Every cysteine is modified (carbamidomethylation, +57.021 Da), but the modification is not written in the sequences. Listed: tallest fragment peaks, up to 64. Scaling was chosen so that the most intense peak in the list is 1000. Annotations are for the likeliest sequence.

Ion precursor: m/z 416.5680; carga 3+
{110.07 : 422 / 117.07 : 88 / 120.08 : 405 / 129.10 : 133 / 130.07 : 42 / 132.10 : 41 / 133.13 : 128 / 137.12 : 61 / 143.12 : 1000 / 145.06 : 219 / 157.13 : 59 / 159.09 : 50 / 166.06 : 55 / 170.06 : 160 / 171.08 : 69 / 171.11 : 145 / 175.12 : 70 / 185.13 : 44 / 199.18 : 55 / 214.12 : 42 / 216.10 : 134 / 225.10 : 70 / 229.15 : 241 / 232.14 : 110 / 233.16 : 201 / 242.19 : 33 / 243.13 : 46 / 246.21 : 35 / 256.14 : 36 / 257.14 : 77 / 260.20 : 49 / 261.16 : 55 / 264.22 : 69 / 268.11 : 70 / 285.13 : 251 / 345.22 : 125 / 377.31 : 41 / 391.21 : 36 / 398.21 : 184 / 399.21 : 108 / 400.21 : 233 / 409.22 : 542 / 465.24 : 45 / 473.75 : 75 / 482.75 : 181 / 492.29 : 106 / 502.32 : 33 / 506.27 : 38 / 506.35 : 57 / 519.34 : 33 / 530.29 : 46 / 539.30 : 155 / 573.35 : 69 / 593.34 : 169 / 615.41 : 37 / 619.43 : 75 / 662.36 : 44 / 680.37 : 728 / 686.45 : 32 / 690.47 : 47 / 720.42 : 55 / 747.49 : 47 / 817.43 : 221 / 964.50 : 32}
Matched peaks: {"110.07": "imm H", "120.08": "imm F", "143.12": "a2", "171.11": "b2", "175.12": "y1", "225.10": "int HS", "232.14": "y2", "233.16": "int IF-CO", "257.14": "int FH-CO", "261.16": "int IF", "285.13": "int FH", "345.22": "y3", "400.21": "y7-H2O^2+", "409.22": "y7^2+", "473.75": "y8-H2O^2+", "482.75": "y8^2+", "492.29": "y4", "530.29": "y9-H2O^2+", "539.30": "y9^2+", "593.34": "y5", "662.36": "y6-H2O", "680.37": "y6", "817.43": "y7", "964.50": "y8"}
Call: GLIFHSTFIGR (confidence 99%)
Modified residues: none
Molecular formula: C59H90N16O14
Calculated monoisotopic mass: 1246.6822 Da
Explained intensity: 65%
From protein: Nucleolar protein 56 (NOP56, O00567)
Taxon: Homo sapiens

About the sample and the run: Source species: Homo sapiens. Sample conditions: extract: whole proteome; method: triplex SILAC (light/medium/heavy), basic reversed-phase fractionation, Q Exactive; silac mix: light DMSO, medium lenalidomide 1 uM, heavy lenalidomide 10 uM; fraction: 02. For these spectra the fragmentation method was HCD.